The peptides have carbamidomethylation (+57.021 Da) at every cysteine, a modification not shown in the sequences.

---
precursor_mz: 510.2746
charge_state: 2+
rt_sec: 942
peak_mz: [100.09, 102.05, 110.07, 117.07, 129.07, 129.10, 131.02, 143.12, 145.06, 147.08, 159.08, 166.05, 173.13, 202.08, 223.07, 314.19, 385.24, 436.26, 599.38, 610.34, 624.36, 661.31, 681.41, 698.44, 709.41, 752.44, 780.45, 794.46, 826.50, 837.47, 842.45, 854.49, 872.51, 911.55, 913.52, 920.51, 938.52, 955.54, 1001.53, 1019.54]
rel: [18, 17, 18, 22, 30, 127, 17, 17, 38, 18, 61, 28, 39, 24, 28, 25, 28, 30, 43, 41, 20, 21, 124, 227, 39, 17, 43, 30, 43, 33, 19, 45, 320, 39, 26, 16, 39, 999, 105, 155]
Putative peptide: SGGIRRVAGM[Oxidation] - probable
Modifications: oxidation on M10 | Calculated monoisotopic mass: 1018.5342 Da | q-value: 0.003 | Organism: Pseudomonas aeruginosa | Measured neutral mass: 1018.535 Da | Residues whose order the peaks leave open: S1-G2, I4-R6, V7-A8
Fragment matches: 1019.54 is prec, 159.08 is y_2-CH4SO, 854.49 is b_9, 780.45 is b_8-NH3, 826.50 is a_9, 610.34 is b_6-NH3, 709.41 is b_7-NH3, 145.06 is b_2, 837.47 is b_9-NH3, 223.07 is y_2, 166.05 is y_1, 314.19 is b_6++, 202.08 is b_3, 117.07 is a_2, 102.05 is y_1-CH4SO

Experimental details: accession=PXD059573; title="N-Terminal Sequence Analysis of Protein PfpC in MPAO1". Biological source: Pseudomonas aeruginosa PAO1. Sample details: strain: MPAO1; extract: in-gel protease digest. Peptides were generated by digestion with chymotrypsin. The measurements were made on Q Exactive HF.